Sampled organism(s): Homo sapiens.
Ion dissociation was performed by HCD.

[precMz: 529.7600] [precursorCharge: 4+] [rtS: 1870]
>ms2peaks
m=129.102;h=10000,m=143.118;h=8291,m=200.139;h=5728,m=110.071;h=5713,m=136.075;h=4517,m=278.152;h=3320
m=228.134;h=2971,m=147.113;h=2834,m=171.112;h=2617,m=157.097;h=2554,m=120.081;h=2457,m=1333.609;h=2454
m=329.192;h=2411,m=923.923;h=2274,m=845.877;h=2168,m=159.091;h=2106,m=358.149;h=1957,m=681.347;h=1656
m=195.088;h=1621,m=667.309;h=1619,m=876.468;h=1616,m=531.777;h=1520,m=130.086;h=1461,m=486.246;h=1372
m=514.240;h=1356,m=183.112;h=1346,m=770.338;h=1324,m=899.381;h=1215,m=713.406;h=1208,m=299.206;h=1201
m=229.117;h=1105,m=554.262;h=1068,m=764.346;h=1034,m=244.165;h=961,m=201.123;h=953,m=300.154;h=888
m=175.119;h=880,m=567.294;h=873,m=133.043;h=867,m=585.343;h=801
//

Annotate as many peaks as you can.
110.071 (H immonium); 120.081 (F immonium); 129.102 (a2); 130.086 (y1-NH3); 136.075 (Y immonium); 143.118 (int GI-CO); 147.113 (y1); 157.097 (b2); 171.112 (int GI); 195.088 (int GH); 228.134 (int GIG); 278.152 (y2); 358.149 (int YGH); 554.262 (y4); 667.309 (y11^2+); 764.346 (y13^2+); 770.338 (y6); 845.877 (y14^2+); 899.381 (y7); 923.923 (y16^2+); 1333.609 (y11)

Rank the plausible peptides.
1) VGIGVYGHPSHLESEFEMK: very high

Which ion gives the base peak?
The ion a2 gives the peak at m/z 129.102; it corresponds to the first 2 residues (VG), charge 1+, minus CO.

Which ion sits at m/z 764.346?
It is y13^2+ at m/z 764.346: the last 13 residues (GHPSHLESEFEMK), charge 2+.